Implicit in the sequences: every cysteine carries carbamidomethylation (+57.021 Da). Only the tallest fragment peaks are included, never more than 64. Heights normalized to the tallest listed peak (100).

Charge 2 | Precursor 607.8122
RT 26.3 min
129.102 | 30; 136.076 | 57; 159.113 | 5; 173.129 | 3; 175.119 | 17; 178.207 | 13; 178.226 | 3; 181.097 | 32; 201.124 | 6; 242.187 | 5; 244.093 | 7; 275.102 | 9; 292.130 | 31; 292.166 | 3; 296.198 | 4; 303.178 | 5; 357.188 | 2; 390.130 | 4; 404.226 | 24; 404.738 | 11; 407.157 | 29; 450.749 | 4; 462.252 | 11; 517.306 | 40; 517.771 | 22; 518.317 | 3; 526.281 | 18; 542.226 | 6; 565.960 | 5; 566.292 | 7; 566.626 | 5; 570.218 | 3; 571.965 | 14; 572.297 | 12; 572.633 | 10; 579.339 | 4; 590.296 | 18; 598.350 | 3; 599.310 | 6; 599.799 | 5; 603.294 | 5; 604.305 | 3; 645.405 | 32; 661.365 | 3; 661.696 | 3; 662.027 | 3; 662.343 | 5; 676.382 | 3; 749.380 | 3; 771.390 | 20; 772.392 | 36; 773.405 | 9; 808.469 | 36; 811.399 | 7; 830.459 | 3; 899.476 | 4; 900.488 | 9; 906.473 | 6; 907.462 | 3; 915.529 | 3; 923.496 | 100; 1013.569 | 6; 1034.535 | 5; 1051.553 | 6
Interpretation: YQDYKITQR
Probability: 0.99
Could also be: none in contention
Formula: C54H83N15O17
Calculated mass: 1213.6091 Da
Intensity explained: 61%
Cleavages seen: 8 of 8
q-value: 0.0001
Observed mass: 1213.610 Da
Order taken from the database: none
Annotated peaks: 136.076 [imm. Y], 175.119 [y1], 242.187 [internal KI], 244.093 [internal QD], 275.102 [b2-NH3], 292.130 [b2], 292.166 [internal YK], 303.178 [y2], 390.130 [b3-NH3], 404.226 [y3], 404.738 [y6++], 407.157 [b3], 462.252 [y7++], 517.306 [y4], 517.771 [y8-NH3++], 526.281 [y8++], 542.226 [a4], 570.218 [b4], 645.405 [y5], 808.469 [y6], 811.399 [b6], 906.473 [y7-NH3], 923.496 [y7], 1034.535 [y8-NH3], 1051.553 [y8]

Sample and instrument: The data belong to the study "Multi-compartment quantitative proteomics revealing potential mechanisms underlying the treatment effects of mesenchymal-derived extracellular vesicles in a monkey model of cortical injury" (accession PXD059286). The sample was prepared from Macaca mulatta. Digestion of the proteins employed trypsin. These are HCD spectra acquired on Orbitrap Fusion Lumos.